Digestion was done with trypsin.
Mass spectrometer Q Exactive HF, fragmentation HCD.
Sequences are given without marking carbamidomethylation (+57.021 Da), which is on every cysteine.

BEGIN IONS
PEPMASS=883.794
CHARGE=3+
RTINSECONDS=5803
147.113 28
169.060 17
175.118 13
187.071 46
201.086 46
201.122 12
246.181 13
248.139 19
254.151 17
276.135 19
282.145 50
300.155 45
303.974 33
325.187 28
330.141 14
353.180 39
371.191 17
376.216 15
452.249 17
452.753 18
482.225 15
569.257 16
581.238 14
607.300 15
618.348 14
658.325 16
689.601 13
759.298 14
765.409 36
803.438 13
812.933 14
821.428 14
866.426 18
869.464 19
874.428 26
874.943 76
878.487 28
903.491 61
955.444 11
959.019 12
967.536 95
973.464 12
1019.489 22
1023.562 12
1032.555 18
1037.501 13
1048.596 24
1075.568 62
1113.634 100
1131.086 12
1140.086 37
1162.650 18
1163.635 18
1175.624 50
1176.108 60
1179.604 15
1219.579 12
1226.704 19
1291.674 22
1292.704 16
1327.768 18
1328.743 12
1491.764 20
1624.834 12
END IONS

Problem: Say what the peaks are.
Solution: [(147.113, "y1 +K"), (246.181, "y2 +V"), (903.491, "y8"), (452.249, "y8 2+"), (1113.634, "y10 +PL"), (1226.704, "y11 +L"), (1327.768, "y12 +T"), (1624.834, "y14 +CH"), (812.933, "y14 2+"), (869.464, "y15 2+ +I"), (967.536, "y17 2+ +PV"), (1075.568, "y19 2+ +SE"), (1140.086, "y20 2+ +E"), (187.071, "b2 +EG"), (300.155, "b3 +L"), (371.191, "b4 +A"), (959.019, "y17-NH3 2+"), (1131.086, "y20-H2O 2+"), (169.060, "b2-H2O"), (282.145, "b3-H2O"), (353.180, "b4-H2O"), (482.225, "b5-H2O"), (569.257, "b6-H2O"), (201.086, "internal AE"), (248.139, "internal FQ-CO"), (276.135, "internal FQ"), (607.300, "internal PVICH"), (452.753, "y8 2+ 13C")]

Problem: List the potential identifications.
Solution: EGLAESEPVICHTLPLPEGFQVVK (almost certain, 99%)

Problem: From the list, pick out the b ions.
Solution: b2, b3 and b4.

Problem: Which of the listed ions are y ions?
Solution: y1, y2, y8, y10, y11, y12, y14, y15, y17, y19 and y20.

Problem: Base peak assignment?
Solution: The ion y10 gives the peak at m/z 1113.634; it corresponds to the last 10 residues (PLPEGFQVVK), charge 1+.